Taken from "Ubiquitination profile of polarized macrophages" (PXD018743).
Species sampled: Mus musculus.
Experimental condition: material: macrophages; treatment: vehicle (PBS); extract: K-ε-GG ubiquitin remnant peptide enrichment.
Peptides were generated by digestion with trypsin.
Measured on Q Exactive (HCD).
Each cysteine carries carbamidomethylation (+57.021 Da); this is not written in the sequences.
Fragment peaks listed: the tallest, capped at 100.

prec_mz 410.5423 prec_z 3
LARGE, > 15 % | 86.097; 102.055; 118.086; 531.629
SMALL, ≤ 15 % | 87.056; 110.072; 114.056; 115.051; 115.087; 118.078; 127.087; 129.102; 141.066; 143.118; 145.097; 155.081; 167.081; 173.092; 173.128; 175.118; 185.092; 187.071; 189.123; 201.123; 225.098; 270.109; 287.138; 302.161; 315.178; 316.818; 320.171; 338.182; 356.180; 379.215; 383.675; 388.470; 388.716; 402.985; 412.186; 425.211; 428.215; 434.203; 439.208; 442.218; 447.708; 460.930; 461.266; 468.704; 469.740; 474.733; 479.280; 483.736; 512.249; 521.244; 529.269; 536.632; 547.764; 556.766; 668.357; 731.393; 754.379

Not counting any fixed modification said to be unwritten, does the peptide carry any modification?
Reportable modification: yes; a diglycine remnant of ubiquitin on K6.

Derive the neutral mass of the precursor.
Result 1228.605 Da; calc: (m/z − 1.00728) × 3.

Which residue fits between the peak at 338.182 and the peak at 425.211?
Measured gap 87.029 versus residue mass 87.032: a match to serine (S).

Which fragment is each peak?
118.086 → y1
86.097 → imm L/I
102.055 → imm E
110.072 → imm H
189.123 → y2
145.097 → internal TA-CO
338.182 → b3
225.098 → internal SH
187.071 → internal GE
512.249 → b5
425.211 → b4
754.379 → b6
173.092 → internal TA
320.171 → b3-H2O
521.244 → b9²⁺
201.123 → b2
547.764 → b10-H2O²⁺
155.081 → internal TA-H2O
556.766 → b10²⁺
173.128 → a2

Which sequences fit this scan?
LSHSSK(gg)GETAV (near certain)

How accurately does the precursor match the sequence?
The calculated m/z equals 410.5422; accordingly, the error equals +0.2 ppm.

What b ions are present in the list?
b2, b3, b4, b5, b6, b9 and b10.

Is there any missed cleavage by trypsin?
No missed cleavages.

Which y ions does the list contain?
y1 and y2.